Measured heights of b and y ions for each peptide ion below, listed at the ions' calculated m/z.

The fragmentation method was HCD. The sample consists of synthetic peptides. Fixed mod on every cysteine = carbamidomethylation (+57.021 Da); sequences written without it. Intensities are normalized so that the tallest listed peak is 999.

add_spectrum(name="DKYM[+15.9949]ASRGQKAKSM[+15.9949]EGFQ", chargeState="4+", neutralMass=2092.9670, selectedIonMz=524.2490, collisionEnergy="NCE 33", moz=[147.08, 204.10, 244.13, 294.14, 407.19, 418.21, 434.70, 460.91, 463.21, 489.92, 514.26, 527.24, 538.93, 563.27, 581.94, 585.28, 591.29, 600.95, 626.81, 649.97, 690.86, 735.36, 770.88, 807.89, 844.40, 872.41, 900.92], I=[999, 5, 279, 98, 97, 22, 19, 15, 10, 9, 8, 33, 45, 45, 107, 17, 82, 717, 34, 792, 17, 13, 15, 40, 15, 16, 16], ann=["y1", "b3 2+", "b2", "y2", "b3", "b11 3+", "b7 2+", "b12 3+", "b8 2+", "b13 3+", "y14 3+", "b9 2+", "b14 3+", "y15 3+", "b15 3+", "y10 2+", "b10 2+", "b16 3+", "b11 2+", "b17 3+", "b12 2+", "y13 2+", "y14 2+", "b14 2+", "y15 2+", "b15 2+", "b16 2+"])

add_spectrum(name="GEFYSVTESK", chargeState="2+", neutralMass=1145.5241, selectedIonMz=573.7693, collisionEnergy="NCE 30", moz=[147.11, 187.07, 234.14, 334.14, 363.19, 407.20, 464.24, 480.74, 563.30, 650.34, 813.40, 960.47], I=[34, 391, 190, 207, 84, 17, 294, 41, 181, 999, 713, 482], ann=["y1", "b2", "y2", "b3", "y3", "y7 2+", "y4", "y8 2+", "y5", "y6", "y7", "y8"])

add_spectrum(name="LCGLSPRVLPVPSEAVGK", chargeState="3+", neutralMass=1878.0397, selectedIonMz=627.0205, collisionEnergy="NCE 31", moz=[147.11, 204.13, 274.12, 303.20, 331.14, 344.19, 374.24, 392.71, 393.72, 442.24, 442.25, 444.23, 498.79, 498.79, 503.28, 547.31, 548.32, 590.31, 596.85, 628.31, 674.90, 687.37, 718.42, 774.96, 784.41, 786.44, 803.47, 838.46, 883.48, 883.49, 883.49, 996.57, 996.57, 1192.69], I=[54, 182, 287, 74, 124, 159, 74, 18, 5, 135, 135, 18, 83, 83, 20, 77, 18, 49, 23, 13, 84, 501, 187, 67, 10, 31, 999, 9, 622, 622, 622, 86, 86, 42], ann=["y1", "y2", "b2", "y3", "b3", "y7 2+", "y4", "b7 2+", "y8 2+", "b8 2+", "y9 2+", "b4", "b9 2+", "y10 2+", "y5", "b10 2+", "y11 2+", "y6", "b11 2+", "b6", "y13 2+", "y7", "y14 2+", "y15 2+", "b7", "y8", "y16 2+", "b16 2+", "b8", "y17 2+", "y9", "b9", "y10", "b11"])

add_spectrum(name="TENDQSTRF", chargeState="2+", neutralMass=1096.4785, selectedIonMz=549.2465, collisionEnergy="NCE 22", moz=[166.09, 231.10, 322.19, 345.14, 377.18, 423.24, 434.20, 460.17, 466.71, 498.72, 510.27, 588.23, 638.33, 675.26, 753.35, 776.31, 867.40, 932.41, 996.44], I=[57, 829, 90, 85, 9, 109, 202, 133, 317, 70, 344, 70, 197, 24, 219, 10, 999, 31, 24], ann=["y1", "b2", "y2", "b3", "y6 2+", "y3", "y7 2+", "b4", "b8 2+", "y8 2+", "y4", "b5", "y5", "b6", "y6", "b7", "y7", "b8", "y8"])

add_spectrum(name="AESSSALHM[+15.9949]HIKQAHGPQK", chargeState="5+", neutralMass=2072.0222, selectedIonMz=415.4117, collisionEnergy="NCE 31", moz=[147.11, 186.62, 201.09, 275.17, 283.66, 372.22, 429.25, 447.25, 476.58, 503.79, 514.28, 537.96, 566.30, 566.97, 572.32, 595.98, 637.34, 645.84, 714.37, 765.40, 770.91, 893.50, 1006.58, 1143.64], I=[582, 42, 775, 39, 96, 324, 999, 266, 460, 169, 363, 339, 410, 496, 158, 222, 404, 329, 342, 351, 65, 285, 61, 53], ann=["y1", "y3 2+", "b2", "y2", "y5 2+", "y3", "y4", "y8 2+", "y12 3+", "y9 2+", "y13 3+", "y14 3+", "y5", "y15 3+", "y10 2+", "y16 3+", "y6", "y11 2+", "y12 2+", "y7", "y13 2+", "y8", "y9", "y10"])

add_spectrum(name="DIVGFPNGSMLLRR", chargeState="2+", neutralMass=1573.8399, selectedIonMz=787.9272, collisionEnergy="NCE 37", moz=[175.12, 229.12, 328.19, 385.21, 522.29, 595.83, 624.34, 673.87, 730.41, 1043.58, 1190.65], I=[999, 798, 193, 250, 630, 122, 141, 198, 556, 334, 84], ann=["y1", "b2", "b3", "b4", "y9 2+", "y10 2+", "y11 2+", "y12 2+", "y13 2+", "y9", "y10"])

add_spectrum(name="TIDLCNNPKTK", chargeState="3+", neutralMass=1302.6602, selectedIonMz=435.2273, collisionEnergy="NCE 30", moz=[147.11, 215.14, 237.16, 248.16, 330.17, 376.26, 431.22, 443.25, 473.31, 487.76, 545.27, 587.35, 601.81, 701.39, 861.42, 974.51, 1089.54], I=[227, 385, 11, 402, 126, 80, 689, 9, 748, 399, 865, 212, 76, 607, 999, 39, 40], ann=["y1", "b2", "y4 2+", "y2", "b3", "y3", "y7 2+", "b4", "y4", "y8 2+", "y9 2+", "y5", "y10 2+", "y6", "y7", "y8", "y9"])

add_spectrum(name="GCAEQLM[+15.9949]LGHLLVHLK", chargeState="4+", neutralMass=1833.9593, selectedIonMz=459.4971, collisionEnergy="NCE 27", moz=[147.11, 218.06, 260.20, 289.10, 361.75, 397.26, 418.14, 430.28, 430.60, 458.79, 496.32, 515.33, 546.20, 588.85, 609.41, 645.39, 659.28, 709.42, 722.49, 773.94, 859.55, 916.57, 1029.66], I=[150, 540, 188, 225, 45, 172, 212, 235, 93, 450, 179, 691, 217, 999, 212, 554, 84, 287, 244, 93, 57, 128, 56], ann=["y1", "b2", "y2", "b3", "y6 2+", "y3", "b4", "y7 2+", "y11 3+", "y8 2+", "y4", "y9 2+", "b5", "y10 2+", "y5", "y11 2+", "b6", "y12 2+", "y6", "y13 2+", "y7", "y8", "y9"])

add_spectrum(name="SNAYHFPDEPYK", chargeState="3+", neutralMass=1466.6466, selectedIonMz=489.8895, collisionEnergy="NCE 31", moz=[147.11, 202.08, 204.12, 273.12, 287.12, 310.18, 374.68, 407.23, 436.18, 516.74, 536.27, 573.24, 598.27, 633.79, 651.30, 661.28, 690.81, 720.31, 748.35, 895.42, 1032.48, 1061.43, 1195.54], I=[244, 452, 92, 51, 11, 202, 185, 766, 7, 587, 273, 64, 171, 276, 181, 16, 113, 20, 999, 502, 100, 16, 7], ann=["y1", "b2", "y3 2+", "b3", "b5 2+", "y2", "y6 2+", "y3", "b4", "y8 2+", "y4", "b5", "y9 2+", "y10 2+", "y5", "b11 2+", "y11 2+", "b6", "y6", "y7", "y8", "b9", "y9"])

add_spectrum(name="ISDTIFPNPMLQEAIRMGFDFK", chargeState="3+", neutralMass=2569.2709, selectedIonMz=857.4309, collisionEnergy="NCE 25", moz=[147.11, 201.12, 294.18, 316.15, 409.21, 417.20, 530.28, 677.35, 841.92, 898.94, 947.47, 1021.01, 1077.55, 1128.07, 1185.58, 1229.10], I=[37, 110, 107, 52, 16, 277, 127, 79, 105, 46, 999, 811, 149, 73, 96, 57], ann=["y1", "b2", "y2", "b3", "y3", "b4", "b5", "b6", "y14 2+", "y15 2+", "y16 2+", "y17 2+", "y18 2+", "y19 2+", "y20 2+", "y21 2+"])

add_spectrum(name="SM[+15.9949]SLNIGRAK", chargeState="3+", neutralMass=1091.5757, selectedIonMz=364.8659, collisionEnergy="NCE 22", moz=[147.11, 216.14, 218.15, 235.07, 272.68, 322.11, 329.70, 374.25, 386.25, 429.76, 431.27, 435.19, 438.22, 473.74, 503.28, 544.36, 549.23, 658.40, 771.48, 858.52], I=[18, 12, 7, 154, 38, 25, 119, 12, 93, 999, 309, 19, 5, 10, 168, 100, 47, 137, 6, 2], ann=["y1", "y4 2+", "y2", "b2", "y5 2+", "b3", "y6 2+", "y3", "y7 2+", "y8 2+", "y4", "b4", "b8 2+", "b9 2+", "y9 2+", "y5", "b5", "y6", "y7", "y8"])